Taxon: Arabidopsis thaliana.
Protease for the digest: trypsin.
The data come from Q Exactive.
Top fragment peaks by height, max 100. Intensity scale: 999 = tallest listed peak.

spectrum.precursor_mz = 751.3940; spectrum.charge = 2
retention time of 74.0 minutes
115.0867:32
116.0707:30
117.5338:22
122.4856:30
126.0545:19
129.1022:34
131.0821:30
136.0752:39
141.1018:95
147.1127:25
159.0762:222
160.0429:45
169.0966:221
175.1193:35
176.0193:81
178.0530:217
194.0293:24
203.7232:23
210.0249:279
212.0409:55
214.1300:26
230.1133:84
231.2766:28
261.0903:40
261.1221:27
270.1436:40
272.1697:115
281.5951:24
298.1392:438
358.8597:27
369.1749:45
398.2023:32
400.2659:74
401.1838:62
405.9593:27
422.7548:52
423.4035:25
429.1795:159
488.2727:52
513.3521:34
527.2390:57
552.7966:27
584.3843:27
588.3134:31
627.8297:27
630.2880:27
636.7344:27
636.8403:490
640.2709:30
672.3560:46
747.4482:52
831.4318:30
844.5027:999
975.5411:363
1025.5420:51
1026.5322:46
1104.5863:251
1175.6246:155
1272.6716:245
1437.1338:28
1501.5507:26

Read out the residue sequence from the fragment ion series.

The neutral mass is 1500.773 Da for the 2+ precursor at m/z 751.3940.

With water plus a proton (19.018) as the starting point, the y ladder from the C-terminus reads:
y1 175.1193: +156.1015 = R
y2 272.1697: +97.0504 = P
y3 400.2659: +128.0962 = K
y4 513.3521: +113.0862 = L/I
y5 584.3843: +71.0322 = A
y6 747.4482: +163.0639 = Y
y7 844.5027: +97.0545 = P
y8 975.5411: +131.0384 = M
y9 1104.5863: +129.0452 = E
y10 1175.6246: +71.0383 = A
y11 1272.6716: +97.0470 = P
Subtract the last y ion from the whole peptide (MH+): 229.11 = a gap that could be Q + T

Beginning at a proton (1.007), read the b ions from the N-terminus:
b2 159.0762: +158.0689 = a gap that could be A + S, or G + T
b3 230.1133: +71.0371 = A
b5 398.2023: +168.0890 = a gap that could be A + P
b6 527.2390: +129.0367 = E

These singly charged ions give only part of the sequence: [158.0689]APAEMPYALKPR. L = Leu or Ile.

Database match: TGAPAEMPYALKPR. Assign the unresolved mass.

The gap of 158.0689 is TG, calculated 158.069.
The peptide's calculated mass is 1500.776 Da.

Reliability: 0.99
Assignments: y7 at 844.5027, y11++ at 636.8403, int PAE at 298.1392, y8 at 975.5411, y9 at 1104.5863, y11 at 1272.6716, b2 at 159.0762, int AP at 169.0966, int PAEM at 429.1795, y10 at 1175.6246, y2 at 272.1697, int AP-CO at 141.1018, b3 at 230.1133, y3 at 400.2659, b6 at 527.2390, y8++ at 488.2727, y7++ at 422.7548, y6 at 747.4482, y12++ at 672.3560, int APAE at 369.1749, int EM at 261.0903, Imm-Y at 136.0752, y1 at 175.1193, y4 at 513.3521, b5 at 398.2023, y10++ at 588.3134, b7-H2O at 640.2709, a2 at 131.0821, y5 at 584.3843, y9++ at 552.7966, int PY at 261.1221, y11-H2O++ at 627.8297